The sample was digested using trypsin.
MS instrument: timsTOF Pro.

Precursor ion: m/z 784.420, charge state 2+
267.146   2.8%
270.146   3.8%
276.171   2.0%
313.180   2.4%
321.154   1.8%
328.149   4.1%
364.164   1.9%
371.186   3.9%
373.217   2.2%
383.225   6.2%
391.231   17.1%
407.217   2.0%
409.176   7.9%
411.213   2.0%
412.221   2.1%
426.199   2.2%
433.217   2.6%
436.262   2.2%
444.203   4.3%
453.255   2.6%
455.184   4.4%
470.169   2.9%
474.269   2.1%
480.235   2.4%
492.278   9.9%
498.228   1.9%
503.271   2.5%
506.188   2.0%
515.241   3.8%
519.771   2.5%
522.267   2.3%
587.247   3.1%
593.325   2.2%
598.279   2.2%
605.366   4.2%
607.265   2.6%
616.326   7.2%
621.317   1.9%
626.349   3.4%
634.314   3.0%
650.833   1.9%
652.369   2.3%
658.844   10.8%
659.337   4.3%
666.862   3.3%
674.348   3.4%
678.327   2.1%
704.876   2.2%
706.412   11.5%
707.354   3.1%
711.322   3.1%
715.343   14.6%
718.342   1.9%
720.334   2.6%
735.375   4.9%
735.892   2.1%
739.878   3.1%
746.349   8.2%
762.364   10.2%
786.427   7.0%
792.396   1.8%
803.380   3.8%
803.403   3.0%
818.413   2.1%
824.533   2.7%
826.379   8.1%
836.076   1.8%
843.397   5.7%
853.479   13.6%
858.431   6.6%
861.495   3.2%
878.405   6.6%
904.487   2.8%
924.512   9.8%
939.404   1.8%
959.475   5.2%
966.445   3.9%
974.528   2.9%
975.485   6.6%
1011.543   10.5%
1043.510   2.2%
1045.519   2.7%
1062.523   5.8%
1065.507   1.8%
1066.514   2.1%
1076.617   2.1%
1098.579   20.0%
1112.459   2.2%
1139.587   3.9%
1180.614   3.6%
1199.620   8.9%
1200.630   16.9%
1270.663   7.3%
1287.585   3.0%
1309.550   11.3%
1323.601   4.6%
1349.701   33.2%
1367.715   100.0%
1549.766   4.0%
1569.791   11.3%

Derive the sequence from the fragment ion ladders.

The precursor is at m/z 784.420, its charge is 2+, and its neutral mass is 1566.825 Da.

y ions read from the C-terminal end; the starting point is water plus a proton (19.018):
y? 391.231: +372.213 = residues not identified by this step
y? 492.278: +101.047 = T
y? 605.366: +113.088 = L/I
y? 706.412: +101.046 = T
y? 853.479: +147.067 = F
y? 924.512: +71.033 = A
y? 1011.543: +87.031 = S
y? 1098.579: +87.036 = S
y? 1199.620: +101.041 = T
y? 1270.663: +71.043 = A
y? 1367.715: +97.052 = P
Step from the last y ion to MH+: 200.12 = a gap consistent with L/I + S, or T + V

Reading, N- to C-terminus: <200.12>PATSSAFTLT<372.213> (unresolved stretches are given as masses). Mass does not tell L from I, so L stands for either.

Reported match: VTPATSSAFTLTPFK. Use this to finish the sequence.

VT accounts for the 200.12 gap (calc. 200.116).
PFK accounts for the 372.213 gap (calc. 372.216).
The whole peptide comes to 1566.829 Da, against 1566.825 measured.

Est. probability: 99%
Ion assignments: 270.15 = internal TPA; 276.17 = y2-H2O; 391.23 = y3; 474.27 = y4-H2O; 492.28 = y4; 515.24 = internal PATSSA; 605.37 = y5; 706.41 = y6; 853.48 = y7; 924.51 = y8; 1011.54 = y9; 1098.58 = y10; 1199.62 = y11; 1270.66 = y12; 1349.70 = y13-H2O; 1367.72 = y13